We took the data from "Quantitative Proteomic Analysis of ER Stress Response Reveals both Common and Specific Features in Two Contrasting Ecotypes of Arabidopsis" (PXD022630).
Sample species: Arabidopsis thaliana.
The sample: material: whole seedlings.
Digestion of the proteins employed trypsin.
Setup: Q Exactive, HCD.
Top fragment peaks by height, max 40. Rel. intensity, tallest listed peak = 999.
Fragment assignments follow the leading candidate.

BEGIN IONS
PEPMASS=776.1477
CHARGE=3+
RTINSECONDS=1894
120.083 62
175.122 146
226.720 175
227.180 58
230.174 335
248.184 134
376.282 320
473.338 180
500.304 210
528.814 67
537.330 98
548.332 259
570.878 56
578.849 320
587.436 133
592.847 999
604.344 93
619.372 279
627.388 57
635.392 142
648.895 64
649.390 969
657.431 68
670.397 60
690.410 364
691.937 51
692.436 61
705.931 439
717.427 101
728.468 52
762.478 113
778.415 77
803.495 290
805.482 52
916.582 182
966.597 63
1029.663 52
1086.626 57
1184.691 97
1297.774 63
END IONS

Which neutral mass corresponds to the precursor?
From (m/z − 1.00728) × 3 we get 2325.421 Da.

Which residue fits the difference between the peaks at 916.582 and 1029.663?
Gap 113.081: leucine or isoleucine (L/I), residue mass 113.084.

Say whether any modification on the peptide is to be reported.
Yes. Present: a TMT 6/10/11-plex tag on the N-terminus, a TMT 6/10/11-plex tag on K1 and a TMT 6/10/11-plex tag on K16.

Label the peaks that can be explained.
227.18 int LI, 230.17 whole tag, 376.28 y1+, 500.30 b5++, 528.81 b6++, 548.33 y3+, 587.44 b1+, 592.85 b7++, 619.37 y4+, 649.39 b8++, 690.41 y5+, 705.93 b9++, 762.48 b10++, 803.50 y6+, 916.58 y7+, 1029.66 y8+, 1184.69 b7+, 1297.77 b8+

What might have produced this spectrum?
[TMT6plex]-K[TMT6plex]PAEDGQLIILAAGDK[TMT6plex]
Reliability: 0.99

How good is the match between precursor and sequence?
Calculated m/z 776.1365 implies an error of +14.4 ppm.

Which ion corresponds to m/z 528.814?
m/z 528.814 = b6++; the first 6 residues (KPAEDG), charge 2+.

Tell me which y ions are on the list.
y1, y3, y4, y5, y6, y7 and y8.